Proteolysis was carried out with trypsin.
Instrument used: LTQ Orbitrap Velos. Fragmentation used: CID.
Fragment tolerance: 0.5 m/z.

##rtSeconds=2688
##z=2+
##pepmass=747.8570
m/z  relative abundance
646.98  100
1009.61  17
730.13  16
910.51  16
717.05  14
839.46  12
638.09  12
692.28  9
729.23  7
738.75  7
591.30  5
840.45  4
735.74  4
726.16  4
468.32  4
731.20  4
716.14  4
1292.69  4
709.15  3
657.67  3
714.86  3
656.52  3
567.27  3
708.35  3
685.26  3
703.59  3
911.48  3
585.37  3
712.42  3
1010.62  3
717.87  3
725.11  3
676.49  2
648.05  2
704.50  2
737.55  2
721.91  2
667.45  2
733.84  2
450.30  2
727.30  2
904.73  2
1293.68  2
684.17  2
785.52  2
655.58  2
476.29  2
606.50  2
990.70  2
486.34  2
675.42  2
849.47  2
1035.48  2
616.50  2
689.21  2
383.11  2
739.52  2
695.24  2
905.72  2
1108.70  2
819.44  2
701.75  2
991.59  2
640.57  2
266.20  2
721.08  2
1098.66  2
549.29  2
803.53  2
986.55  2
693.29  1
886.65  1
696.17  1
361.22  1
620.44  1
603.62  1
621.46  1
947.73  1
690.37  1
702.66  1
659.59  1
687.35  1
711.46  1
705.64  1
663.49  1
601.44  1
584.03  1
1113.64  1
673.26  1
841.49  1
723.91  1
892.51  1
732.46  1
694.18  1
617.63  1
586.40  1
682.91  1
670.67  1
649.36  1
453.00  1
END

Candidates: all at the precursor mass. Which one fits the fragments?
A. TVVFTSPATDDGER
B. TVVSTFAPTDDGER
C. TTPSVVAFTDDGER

C fits best. Ion types: b and y; matched: 9 for A, 8 for B and 15 for C.

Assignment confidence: 99%
Peak identities: 591.30 is y5, 692.28 is y6, 839.46 is y7, 910.51 is y8, 1009.61 is y9, 646.98 is y12++, 585.37 is b6, 656.52 is b7, 638.09 is y12-H2O++, 468.32 is b5-H2O, 586.40 is b6 13C, 693.29 is y6 13C, 840.45 is y7 13C, 911.48 is y8 13C, 1010.62 is y9 13C